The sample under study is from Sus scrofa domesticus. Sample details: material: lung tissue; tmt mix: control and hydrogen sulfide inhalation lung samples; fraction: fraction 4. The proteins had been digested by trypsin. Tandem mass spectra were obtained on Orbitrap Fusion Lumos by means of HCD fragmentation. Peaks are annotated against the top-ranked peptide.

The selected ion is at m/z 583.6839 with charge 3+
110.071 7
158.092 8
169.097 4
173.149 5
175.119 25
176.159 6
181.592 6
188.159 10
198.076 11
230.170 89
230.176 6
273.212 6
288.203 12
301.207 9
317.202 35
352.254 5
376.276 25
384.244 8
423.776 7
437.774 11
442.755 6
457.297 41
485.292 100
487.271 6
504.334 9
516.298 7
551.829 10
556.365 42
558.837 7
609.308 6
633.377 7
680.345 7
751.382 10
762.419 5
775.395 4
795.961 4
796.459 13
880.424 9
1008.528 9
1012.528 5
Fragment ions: {"376.276": "y1", "504.334": "y2", "633.377": "y3", "762.419": "y4", "317.202": "b1", "437.774": "b4^2+", "558.837": "b6^2+", "230.170": "whole tag"}
Possible peptides:
1. [+229.1629]-SK[+229.1629]AELEEQK[+229.1629], 99%
Calculated mass: 1748.0288 Da | Error: +0.6 ppm | Matched intensity: 31% | Bonds covered: 6 of 8 | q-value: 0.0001 | Measured neutral mass: 1748.030 Da | Order not fixed by the main ion series: K2-E4
Probable co-eluting peptide: [+229.1629]-YSEAAELR/2 at m/z 584.31, with y1 175.119, y2 288.203, b3 609.308, b4 680.345, b5 751.382, y7 775.395, b6 880.424